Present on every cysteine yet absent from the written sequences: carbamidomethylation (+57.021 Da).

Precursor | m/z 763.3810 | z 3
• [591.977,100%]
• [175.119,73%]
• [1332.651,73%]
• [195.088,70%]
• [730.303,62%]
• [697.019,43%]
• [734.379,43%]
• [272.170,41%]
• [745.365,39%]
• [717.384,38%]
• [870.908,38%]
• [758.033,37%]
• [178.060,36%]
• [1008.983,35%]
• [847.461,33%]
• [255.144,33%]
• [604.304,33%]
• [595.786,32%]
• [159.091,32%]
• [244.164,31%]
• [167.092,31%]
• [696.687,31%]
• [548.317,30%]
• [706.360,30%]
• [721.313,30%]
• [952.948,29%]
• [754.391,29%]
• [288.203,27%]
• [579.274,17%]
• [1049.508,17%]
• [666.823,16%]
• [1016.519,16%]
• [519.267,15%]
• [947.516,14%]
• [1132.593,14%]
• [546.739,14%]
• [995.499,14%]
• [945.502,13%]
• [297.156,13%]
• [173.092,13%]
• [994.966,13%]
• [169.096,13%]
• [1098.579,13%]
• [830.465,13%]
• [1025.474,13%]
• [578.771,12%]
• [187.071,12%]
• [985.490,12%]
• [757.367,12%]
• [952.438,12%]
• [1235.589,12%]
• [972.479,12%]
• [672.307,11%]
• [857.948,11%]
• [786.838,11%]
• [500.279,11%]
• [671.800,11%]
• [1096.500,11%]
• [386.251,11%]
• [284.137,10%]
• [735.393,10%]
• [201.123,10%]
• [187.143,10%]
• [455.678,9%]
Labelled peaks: 175.119 (y1) | 272.170 (y2) | 548.317 (y4) | 734.379 (y6) | 847.461 (y7) | 1132.593 (y10) | 696.687 (y18+++) | 578.771 (b10++) | 671.800 (b12++) | 870.908 (b16++) | 952.438 (b17++) | 1008.983 (b18++) | 255.144 (y2-NH3) | 173.092 (a2) | 757.367 (p-H2O+++) | 579.274 (b10++ isotope) | 672.307 (b12++ isotope) | 697.019 (y18+++ isotope)
Interpretation: AEQADRERAEGEVLGEYLPR
Match probability: 90%
Modified residues: none; Error: +0.8 ppm; Cleavages seen: 9 of 19; Protein: GatB/YqeY domain-containing protein (FRAAL6545, Q0RBL6); Precursor neutral mass: 2287.121 Da
Probably co-isolated: GEEGEHRDVTYADLLAETQR, 3+, precursor 763.69. Ions: 187.071 (b2) | 604.304 (y5) | 717.384 (y6) | 830.465 (y7) | 945.502 (y8)

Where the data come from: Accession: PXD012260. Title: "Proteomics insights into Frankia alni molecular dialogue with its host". This sample is of Frankia alni ACN14a origin. Sample conditions: strain: ACN14a. Digestion was done with trypsin. Spectra were acquired on Q Exactive.